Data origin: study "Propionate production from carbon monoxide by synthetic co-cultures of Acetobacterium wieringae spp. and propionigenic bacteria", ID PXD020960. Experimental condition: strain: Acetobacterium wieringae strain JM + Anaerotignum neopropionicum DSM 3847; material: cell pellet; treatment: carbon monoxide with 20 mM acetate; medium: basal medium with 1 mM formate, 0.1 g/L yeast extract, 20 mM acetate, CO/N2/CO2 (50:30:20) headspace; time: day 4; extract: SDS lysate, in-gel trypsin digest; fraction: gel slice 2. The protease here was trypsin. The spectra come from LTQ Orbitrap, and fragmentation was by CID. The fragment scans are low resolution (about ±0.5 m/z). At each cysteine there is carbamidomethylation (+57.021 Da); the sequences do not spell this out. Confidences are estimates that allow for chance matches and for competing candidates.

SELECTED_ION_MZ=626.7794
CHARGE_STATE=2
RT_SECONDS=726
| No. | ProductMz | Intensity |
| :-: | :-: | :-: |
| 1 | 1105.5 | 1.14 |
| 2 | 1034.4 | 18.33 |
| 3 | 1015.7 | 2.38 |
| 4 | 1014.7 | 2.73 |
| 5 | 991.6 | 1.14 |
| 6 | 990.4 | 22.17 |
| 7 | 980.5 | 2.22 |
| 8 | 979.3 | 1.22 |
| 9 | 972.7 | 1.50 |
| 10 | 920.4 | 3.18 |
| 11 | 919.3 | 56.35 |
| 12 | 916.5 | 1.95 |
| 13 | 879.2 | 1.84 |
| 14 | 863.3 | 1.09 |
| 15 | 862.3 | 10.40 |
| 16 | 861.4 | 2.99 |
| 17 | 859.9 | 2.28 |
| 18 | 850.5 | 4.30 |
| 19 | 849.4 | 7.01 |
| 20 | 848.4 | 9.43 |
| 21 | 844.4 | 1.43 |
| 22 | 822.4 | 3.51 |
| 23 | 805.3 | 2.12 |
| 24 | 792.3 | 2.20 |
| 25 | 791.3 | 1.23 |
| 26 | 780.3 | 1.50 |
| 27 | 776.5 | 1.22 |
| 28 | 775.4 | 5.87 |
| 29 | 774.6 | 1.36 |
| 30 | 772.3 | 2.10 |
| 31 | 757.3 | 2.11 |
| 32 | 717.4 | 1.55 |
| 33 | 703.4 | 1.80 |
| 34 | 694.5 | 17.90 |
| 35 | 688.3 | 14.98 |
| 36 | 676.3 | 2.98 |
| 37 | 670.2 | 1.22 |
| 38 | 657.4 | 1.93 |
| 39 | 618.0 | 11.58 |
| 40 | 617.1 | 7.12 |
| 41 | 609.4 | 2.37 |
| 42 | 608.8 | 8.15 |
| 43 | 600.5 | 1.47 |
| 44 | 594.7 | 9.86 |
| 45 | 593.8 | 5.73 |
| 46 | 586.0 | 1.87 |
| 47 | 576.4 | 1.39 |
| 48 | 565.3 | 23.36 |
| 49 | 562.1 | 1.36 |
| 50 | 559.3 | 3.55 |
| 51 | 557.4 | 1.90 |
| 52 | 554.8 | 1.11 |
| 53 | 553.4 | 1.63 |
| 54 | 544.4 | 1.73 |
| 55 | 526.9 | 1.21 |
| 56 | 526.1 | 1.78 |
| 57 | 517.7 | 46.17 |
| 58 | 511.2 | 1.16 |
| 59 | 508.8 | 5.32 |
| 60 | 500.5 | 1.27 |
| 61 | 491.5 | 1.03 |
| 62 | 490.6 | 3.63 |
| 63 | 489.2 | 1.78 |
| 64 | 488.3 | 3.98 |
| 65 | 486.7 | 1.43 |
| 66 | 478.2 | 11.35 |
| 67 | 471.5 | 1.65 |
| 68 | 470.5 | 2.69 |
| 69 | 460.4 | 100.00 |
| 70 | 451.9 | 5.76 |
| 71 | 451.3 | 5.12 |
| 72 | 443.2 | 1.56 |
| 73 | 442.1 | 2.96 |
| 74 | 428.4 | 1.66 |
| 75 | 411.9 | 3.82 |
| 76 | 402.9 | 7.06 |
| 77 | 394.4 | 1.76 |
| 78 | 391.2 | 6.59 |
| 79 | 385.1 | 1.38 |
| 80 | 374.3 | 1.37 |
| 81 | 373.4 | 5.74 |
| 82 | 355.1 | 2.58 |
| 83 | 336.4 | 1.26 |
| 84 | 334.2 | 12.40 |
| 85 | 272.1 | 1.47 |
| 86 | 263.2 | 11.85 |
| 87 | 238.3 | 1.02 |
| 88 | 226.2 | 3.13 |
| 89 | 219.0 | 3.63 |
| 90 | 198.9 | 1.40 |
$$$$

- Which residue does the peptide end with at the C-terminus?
  Methionine (M)

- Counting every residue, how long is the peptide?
  11 amino acid residues.

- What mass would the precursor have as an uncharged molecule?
  Subtract 1.00728 from the m/z and multiply the result by 2: 1251.544 Da.

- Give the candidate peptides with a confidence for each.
  FADPQESSKPM(+15.99)
Estimated probability: 99%

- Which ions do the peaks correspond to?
  * 219.0 = b2
* 263.2 = y2
* 334.2 = b3
* 391.2 = y3
* 411.9 = y7^2+
* 460.4 = y8^2+
* 478.2 = y4
* 517.7 = y9^2+
* 559.3 = b5
* 565.3 = y5
* 618.0 = parent-H2O^2+
* 676.3 = y6-H2O
* 688.3 = b6
* 694.5 = y6
* 757.3 = b7-H2O
* 775.4 = b7
* 776.5 = b7 iso1
* 805.3 = y7-NH3
* 822.4 = y7
* 862.3 = b8
* 863.3 = b8 iso1
* 919.3 = y8
* 920.4 = y8 iso1
* 990.4 = b9
* 991.6 = b9 iso1
* 1034.4 = y9